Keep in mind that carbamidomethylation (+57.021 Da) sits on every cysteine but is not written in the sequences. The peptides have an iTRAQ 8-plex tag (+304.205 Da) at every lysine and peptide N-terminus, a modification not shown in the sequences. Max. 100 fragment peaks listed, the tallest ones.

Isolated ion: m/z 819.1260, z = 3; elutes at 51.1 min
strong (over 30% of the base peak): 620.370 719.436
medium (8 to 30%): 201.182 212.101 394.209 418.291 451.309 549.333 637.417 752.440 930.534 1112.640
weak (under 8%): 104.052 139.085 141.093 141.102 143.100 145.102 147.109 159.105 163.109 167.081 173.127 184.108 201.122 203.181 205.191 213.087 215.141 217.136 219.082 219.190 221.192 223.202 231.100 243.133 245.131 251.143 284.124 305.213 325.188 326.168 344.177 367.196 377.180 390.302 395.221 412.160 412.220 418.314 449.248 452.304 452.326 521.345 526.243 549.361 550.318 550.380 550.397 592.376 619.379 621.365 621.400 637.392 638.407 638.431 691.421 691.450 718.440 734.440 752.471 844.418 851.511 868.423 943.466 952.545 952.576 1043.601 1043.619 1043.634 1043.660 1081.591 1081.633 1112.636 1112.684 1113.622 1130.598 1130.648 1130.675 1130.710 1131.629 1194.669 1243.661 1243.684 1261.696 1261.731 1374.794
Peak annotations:
  451.309 y1
  550.380 y2
  637.417 y3
  752.440 y4
  851.511 y5
  952.576 y6
  1081.591 y7
  1194.669 y8
  418.291 b1
  549.333 b2
  620.370 b3
  719.436 b4
  930.534 b6
  1043.619 b7
  1130.648 b8
  1261.696 b9
  1374.794 b10
  734.440 y4-H2O
  1112.640 b8-H2O
  1113.622 b8-NH3
  1243.684 b9-H2O
  390.302 a1
  521.345 a2
  592.376 a3
  173.127 int. LS-CO
  184.108 int. PN-CO
  201.122 int. LS
  212.101 int. PN
  217.136 int. ML-CO
  243.133 int. LE
  245.131 int. ML
  326.168 int. LET-H2O
  344.177 int. LET
  104.052 M immonium
  305.213 intact tag
Matches:
1. LMAVPNLSMLETVDSVK, firm, 99%
Modifications: only the fixed ones
Molecular formula: C94[13C]14H187N25[15N]2O32S2
Error: -5.1 ppm
Matched intensity: 65%
From protein: Pyridoxal phosphate homeostasis protein (Plpbp, Q9Z2Y8)
Organism: Mus musculus
Precursor neutral mass: 2454.356 Da

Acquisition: Sampled organism(s): Mus musculus. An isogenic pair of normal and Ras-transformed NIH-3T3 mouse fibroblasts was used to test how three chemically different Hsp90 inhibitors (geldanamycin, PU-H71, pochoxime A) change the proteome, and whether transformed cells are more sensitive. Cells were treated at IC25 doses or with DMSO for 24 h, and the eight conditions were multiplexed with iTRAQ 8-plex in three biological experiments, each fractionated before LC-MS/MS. Recorded for this sample: material: cultured fibroblast cells; time: 24 h treatment; medium: DMEM with 10% fetal bovine serum; mixed in run: normal NIH-3T3 and Ras-transformed NIH-3T3 cells treated with vehicle (DMSO), geldanamycin, PU-H71 or pochoxime A. The proteins were cleaved with trypsin. Which instrument? TripleTOF 5600.